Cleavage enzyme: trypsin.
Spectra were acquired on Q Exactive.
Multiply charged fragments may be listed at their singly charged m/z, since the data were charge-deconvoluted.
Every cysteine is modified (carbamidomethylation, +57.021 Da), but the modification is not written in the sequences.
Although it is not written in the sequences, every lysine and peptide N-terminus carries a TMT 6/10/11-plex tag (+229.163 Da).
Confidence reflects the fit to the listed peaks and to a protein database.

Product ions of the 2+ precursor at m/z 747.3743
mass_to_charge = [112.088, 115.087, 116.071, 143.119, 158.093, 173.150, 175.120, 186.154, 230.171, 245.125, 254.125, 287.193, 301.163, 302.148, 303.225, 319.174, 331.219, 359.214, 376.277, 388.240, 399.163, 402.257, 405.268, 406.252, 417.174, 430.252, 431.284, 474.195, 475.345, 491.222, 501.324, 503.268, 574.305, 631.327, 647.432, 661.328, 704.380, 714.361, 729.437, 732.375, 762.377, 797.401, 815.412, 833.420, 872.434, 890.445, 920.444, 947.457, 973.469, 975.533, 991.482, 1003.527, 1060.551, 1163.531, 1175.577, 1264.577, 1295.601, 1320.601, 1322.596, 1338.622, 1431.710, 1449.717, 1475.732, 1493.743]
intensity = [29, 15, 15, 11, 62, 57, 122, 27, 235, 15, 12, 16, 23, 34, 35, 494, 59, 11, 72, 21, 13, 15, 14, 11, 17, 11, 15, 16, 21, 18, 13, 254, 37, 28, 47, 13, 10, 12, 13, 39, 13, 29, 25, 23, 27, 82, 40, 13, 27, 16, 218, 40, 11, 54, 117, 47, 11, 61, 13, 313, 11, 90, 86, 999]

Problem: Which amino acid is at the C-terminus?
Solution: R, arginine.

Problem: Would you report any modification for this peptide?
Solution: Nope.

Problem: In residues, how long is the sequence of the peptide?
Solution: 14 residues long.

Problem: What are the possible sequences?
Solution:
1. TGDAGTTGLGDGSR (confidence 99%)

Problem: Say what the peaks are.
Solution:
112.09: immonium R-NH3
158.09: y1-NH3
175.12: y1
230.17: cleaved tag
245.13: y2-NH3
301.16: y3-H2O
302.15: y3-NH3
303.23: a1
319.17: y3
331.22: b1
388.24: b2
417.17: y4-NH3
474.20: y5-NH3
491.22: y5
503.27: b3
574.31: b4
631.33: b5
661.33: y7
704.38: a6
714.36: b6-H2O
732.38: b6
762.38: y8
815.41: b7-H2O
833.42: b7
872.43: b8-H2O
890.45: b8
920.44: y10
973.47: y11-H2O
975.53: a9
991.48: y11
1003.53: b9
1060.55: b10
1163.53: y13
1175.58: b11
1493.74: precursor

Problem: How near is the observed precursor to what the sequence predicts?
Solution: Calculated m/z: 747.3733; error: +1.3 ppm.